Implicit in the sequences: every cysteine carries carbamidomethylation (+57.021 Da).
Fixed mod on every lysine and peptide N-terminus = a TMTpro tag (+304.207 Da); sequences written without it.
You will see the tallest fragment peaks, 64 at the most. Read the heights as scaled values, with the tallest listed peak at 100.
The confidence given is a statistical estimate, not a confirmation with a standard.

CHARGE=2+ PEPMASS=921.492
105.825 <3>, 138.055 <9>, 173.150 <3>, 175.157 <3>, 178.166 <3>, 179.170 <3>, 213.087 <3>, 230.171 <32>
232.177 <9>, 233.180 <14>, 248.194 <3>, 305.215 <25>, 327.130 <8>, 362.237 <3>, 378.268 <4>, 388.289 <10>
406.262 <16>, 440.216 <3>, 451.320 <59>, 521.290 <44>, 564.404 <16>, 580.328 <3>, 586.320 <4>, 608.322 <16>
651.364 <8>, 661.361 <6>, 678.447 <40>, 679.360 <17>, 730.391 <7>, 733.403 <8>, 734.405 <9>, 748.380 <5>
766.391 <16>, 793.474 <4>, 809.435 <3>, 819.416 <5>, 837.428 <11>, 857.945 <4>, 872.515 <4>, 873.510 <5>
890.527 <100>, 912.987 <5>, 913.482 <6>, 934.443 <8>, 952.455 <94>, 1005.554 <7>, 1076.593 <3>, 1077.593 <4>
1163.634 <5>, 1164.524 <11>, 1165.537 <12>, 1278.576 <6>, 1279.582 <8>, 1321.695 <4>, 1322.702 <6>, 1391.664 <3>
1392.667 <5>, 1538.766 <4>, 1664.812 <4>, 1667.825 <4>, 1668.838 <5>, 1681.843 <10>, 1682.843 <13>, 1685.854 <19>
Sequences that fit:
#1 TDSASADPDNLK, 99%
Mods: only the fixed ones | Theoretical neutral mass: 1840.9664 Da | Backbone bonds with an ion: 11 of 11 | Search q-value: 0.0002 | Source protein: Serine/threonine-protein kinase SMG1 (SMG1, Q96Q15) | Residues: 32-43 | Measured neutral mass: 1840.969 Da
Interpreted peaks:
105.825 <3> <none>, 138.055 <9> <none>, 173.150 <3> <none>, 175.157 <3> <none>, 178.166 <3> <none>, 179.170 <3> <none>, 213.087 <3> <int DP>, 230.171 <32> <none>
232.177 <9> <none>, 233.180 <14> <none>, 248.194 <3> <none>, 305.215 <25> <intact tag>, 327.130 <8> <int PDN>, 362.237 <3> <none>, 378.268 <4> <a1>, 388.289 <10> <none>
406.262 <16> <b1>, 440.216 <3> <int PDNL>, 451.320 <59> <y1>, 521.290 <44> <b2>, 564.404 <16> <y2>, 580.328 <3> <a3>, 586.320 <4> <none>, 608.322 <16> <b3>
651.364 <8> <a4>, 661.361 <6> <none>, 678.447 <40> <y3>, 679.360 <17> <b4>, 730.391 <7> <none>, 733.403 <8> <none>, 734.405 <9> <none>, 748.380 <5> <b5-H2O>
766.391 <16> <b5>, 793.474 <4> <y4>, 809.435 <3> <a6>, 819.416 <5> <b6-H2O>, 837.428 <11> <b6>, 857.945 <4> <none>, 872.515 <4> <y5-H2O>, 873.510 <5> <none>
890.527 <100> <y5>, 912.987 <5> <none>, 913.482 <6> <none>, 934.443 <8> <b7-H2O>, 952.455 <94> <b7>, 1005.554 <7> <y6>, 1076.593 <3> <y7>, 1077.593 <4> <y7 isotope>
1163.634 <5> <y8>, 1164.524 <11> <b9>, 1165.537 <12> <b9 isotope>, 1278.576 <6> <b10>, 1279.582 <8> <b10 isotope>, 1321.695 <4> <y10>, 1322.702 <6> <y10 isotope>, 1391.664 <3> <b11>
1392.667 <5> <none>, 1538.766 <4> <none>, 1664.812 <4> <none>, 1667.825 <4> <none>, 1668.838 <5> <none>, 1681.843 <10> <none>, 1682.843 <13> <none>, 1685.854 <19> <none>

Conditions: Host proteins cross-linked to influenza A haemagglutinin were knocked down by siRNA in A549 cells, and the effect on the host proteome and on haemagglutinin glycosylation after infection was measured. Full proteome and glycopeptide-enriched samples were TMT-labelled, pooled and pre-fractionated before LC-MS/MS; these runs are full-proteome fractions of one TMT set. Recorded for this sample: organism: Homo sapiens; influenza A virus; strain: A549; material: cells; fraction: F14. Protease for the digest: trypsin. Tandem mass spectra were obtained by HCD.